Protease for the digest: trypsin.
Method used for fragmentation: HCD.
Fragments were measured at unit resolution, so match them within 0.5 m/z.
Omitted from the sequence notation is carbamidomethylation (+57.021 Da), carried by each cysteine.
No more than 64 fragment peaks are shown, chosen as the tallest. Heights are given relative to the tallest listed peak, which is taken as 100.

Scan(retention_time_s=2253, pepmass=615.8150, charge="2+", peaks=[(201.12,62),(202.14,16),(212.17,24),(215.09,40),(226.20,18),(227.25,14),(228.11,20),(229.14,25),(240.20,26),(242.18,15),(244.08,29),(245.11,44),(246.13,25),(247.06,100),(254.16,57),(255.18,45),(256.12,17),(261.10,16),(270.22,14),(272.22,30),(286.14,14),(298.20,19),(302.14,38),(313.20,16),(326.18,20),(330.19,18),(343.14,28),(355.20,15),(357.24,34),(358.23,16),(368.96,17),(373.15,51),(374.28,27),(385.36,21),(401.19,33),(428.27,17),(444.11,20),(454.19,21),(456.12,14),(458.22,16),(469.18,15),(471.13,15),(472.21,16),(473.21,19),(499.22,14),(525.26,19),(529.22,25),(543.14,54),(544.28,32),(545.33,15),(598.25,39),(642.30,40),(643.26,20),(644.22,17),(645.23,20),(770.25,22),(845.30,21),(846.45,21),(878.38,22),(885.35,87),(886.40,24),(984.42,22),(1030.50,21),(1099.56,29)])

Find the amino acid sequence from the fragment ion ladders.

The 2+ precursor at m/z 615.8150 corresponds to a neutral mass of 1229.615 Da.

b series from the N-terminal end, starting value H+ (1.007):
b2 242.18: +241.17 = a gap that may be K/Q + L/I (this step gives no order)
b3 357.24: +115.06 = D
b4 428.27: +71.03 = A
b5 543.14: +114.87 = D
b6 642.30: +99.16 = V
b7 770.25: +127.95 = K/Q
b8 885.35: +115.10 = D
b9 984.42: +99.07 = V
b10 1099.56: +115.14 = D
MH+ - H2O - last b ion: 113.05 = L/I

These steps get as far as (241.17 Da)DADV(K/Q)DVDL, leaving the gaps open. Any L could be I.

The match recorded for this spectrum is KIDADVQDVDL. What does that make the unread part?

241.17: KI, 241.179 by calculation
The peptide's calculated mass is 1229.614 Da.

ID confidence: almost certain
Peak labels:
m/z 247.06: y2
m/z 242.18: b2
m/z 357.24: b3
m/z 428.27: b4
m/z 543.14: b5
m/z 272.22: b5++
m/z 642.30: b6
m/z 770.25: b7
m/z 885.35: b8
m/z 984.42: b9
m/z 1099.56: b10
m/z 229.14: y2-H2O
m/z 525.26: b5-H2O
m/z 643.26: b6 M+1
m/z 886.40: b8 M+1